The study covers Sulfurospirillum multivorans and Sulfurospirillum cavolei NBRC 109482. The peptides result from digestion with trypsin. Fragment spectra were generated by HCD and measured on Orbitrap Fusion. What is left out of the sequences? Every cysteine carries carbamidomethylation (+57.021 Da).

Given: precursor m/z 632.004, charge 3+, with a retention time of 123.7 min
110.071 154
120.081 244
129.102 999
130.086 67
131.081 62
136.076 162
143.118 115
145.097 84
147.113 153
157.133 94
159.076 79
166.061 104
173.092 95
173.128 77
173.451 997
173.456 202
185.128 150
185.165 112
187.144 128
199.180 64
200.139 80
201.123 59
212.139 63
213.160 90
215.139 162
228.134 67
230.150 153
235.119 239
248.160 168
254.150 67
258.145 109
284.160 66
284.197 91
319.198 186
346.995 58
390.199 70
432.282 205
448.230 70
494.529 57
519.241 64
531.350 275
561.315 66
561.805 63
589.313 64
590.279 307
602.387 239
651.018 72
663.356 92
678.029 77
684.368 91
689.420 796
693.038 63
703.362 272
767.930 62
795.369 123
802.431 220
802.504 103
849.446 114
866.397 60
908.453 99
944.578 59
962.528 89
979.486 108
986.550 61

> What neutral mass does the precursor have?
1892.990 Da [(m/z − 1.00728) × 3].

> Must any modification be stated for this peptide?
Negative.

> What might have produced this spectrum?
IFQYGDAIAIVLAENEK
Confidence: confident

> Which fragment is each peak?
129.102 (y1-H2O), 590.279 (y5), 703.362 (y6), 120.081 (immonium F), 802.431 (y7), 136.076 (immonium Y), 147.113 (y1), 795.369 (b7), 258.145 (y2-H2O), 979.486 (b9), 908.453 (b8), 663.356 (y13-NH3++), 284.197 (AIV internal), 390.199 (y3), 130.086 (y1-NH3), 519.241 (y4), 986.550 (y9)
Probable second peptide in the scan: TKPHVNIGTIGHVDHGKTTLTAAISAVLATK, 5+, precursor 631.16. Ions: 230.150 (b2), 248.160 (y2), 319.198 (y3), 432.282 (y4), 531.350 (y5), 602.387 (y6), 689.420 (y7), 802.504 (y8), 944.578 (y10)